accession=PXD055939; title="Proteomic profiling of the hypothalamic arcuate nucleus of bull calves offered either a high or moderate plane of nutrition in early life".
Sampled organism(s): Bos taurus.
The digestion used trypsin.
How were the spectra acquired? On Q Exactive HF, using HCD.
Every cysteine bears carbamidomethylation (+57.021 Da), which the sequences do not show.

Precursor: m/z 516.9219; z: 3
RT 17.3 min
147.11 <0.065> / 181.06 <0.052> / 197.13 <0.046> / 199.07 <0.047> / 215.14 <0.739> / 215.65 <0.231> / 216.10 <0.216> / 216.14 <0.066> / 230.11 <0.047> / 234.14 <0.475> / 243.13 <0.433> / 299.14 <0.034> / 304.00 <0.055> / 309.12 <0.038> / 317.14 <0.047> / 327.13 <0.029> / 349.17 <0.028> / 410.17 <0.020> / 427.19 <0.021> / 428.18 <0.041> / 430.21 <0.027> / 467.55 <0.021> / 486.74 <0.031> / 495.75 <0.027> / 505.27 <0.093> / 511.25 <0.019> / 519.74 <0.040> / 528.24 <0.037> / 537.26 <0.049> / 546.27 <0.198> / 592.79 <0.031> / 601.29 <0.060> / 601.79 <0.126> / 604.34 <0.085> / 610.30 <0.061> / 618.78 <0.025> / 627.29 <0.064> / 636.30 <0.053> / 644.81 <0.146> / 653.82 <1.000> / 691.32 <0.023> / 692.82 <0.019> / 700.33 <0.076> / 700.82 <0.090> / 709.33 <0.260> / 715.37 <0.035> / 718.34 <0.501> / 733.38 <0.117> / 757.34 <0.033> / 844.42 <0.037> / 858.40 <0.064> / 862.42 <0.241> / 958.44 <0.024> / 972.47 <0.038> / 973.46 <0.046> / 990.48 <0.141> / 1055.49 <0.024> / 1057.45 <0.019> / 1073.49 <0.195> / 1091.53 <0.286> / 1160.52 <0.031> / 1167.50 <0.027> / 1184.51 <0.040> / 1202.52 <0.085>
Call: IESQTQEEVRDSK (confident, 99%)
Calculated mass: 1547.7427 Da | Precursor mass error: +0.7 ppm | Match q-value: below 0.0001 | Protein: Secretogranin-2 (SCG2, P20616) | Position in protein: 256-268 | Residues whose order the peaks leave open: none
Ions assigned:
653.82,y11++
215.14,a2+
718.34,y12++
234.14,y2+
243.13,b2+
1091.53,y9+
709.33,y12-H2O++
862.42,y7+
216.10,internal SQ
546.27,y9++
644.81,y11-H2O++
990.48,y8+
601.79,y10-NH3++
733.38,y6+
505.27,y4+
604.34,y5+
216.14,y2-H2O+
147.11,y1+
610.30,y10++
601.29,y10-H2O++
537.26,y9-H2O++
317.14,internal SQT
230.11,internal QT
973.46,y8-NH3+
972.47,y8-H2O+
844.42,y7-H2O+
715.37,y6-H2O+
299.14,internal SQT-H2O
486.74,y8-H2O++
349.17,y3+
495.75,y8++
511.25,prec-NH3+++
692.82,b12-H2O++